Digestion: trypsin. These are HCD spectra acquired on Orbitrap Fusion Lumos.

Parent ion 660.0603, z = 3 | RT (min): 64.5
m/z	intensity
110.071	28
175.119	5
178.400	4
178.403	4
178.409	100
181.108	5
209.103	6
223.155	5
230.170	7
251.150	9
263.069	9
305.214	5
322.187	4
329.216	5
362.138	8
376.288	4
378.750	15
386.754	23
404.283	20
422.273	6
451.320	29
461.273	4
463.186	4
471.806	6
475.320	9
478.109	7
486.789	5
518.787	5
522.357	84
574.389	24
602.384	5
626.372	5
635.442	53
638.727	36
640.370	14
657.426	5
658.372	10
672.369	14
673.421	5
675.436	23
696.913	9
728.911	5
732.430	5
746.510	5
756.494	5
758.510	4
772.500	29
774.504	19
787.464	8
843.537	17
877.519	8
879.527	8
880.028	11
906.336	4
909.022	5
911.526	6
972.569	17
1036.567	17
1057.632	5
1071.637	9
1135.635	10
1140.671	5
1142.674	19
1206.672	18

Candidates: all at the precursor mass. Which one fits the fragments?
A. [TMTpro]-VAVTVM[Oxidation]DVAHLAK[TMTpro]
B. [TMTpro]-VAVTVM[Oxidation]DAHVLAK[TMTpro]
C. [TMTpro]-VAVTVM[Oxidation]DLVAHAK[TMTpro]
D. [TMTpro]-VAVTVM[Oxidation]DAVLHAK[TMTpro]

[TMTpro]-VAVTVM[Oxidation]DVAHLAK[TMTpro], choice A.

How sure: confident
Peak labels: H immonium 110.071 | internal AH-CO 181.108 | internal AH 209.103 | internal HL-CO 223.155 | internal HL 251.150 | internal M[Oxidation]D 263.069 | tag ion 305.214 | internal AHL 322.187 | internal VM[Oxidation]D 362.138 | a1 376.288 | y4^2+ 386.754 | b1 404.283 | y5^2+ 422.273 | y1 451.320 | internal TVM[Oxidation]D 463.186 | y6^2+ 471.806 | b2 475.320 | y2 522.357 | b3 574.389 | y3 635.442 | precursor-CH4SO^3+ 638.727 | b4-H2O 657.426 | b10^2+ 672.369 | b4 675.436 | b11^2+ 728.911 | a5 746.510 | b5-H2O 756.494 | y4 772.500 | b5 774.504 | y5 843.537 | b7-CH4SO 972.569 | b7 1036.567 | y7 1057.632 | b8-CH4SO 1071.637 | b8 1135.635 | y8-CH4SO 1140.671 | b9-CH4SO 1142.674 | b9 1206.672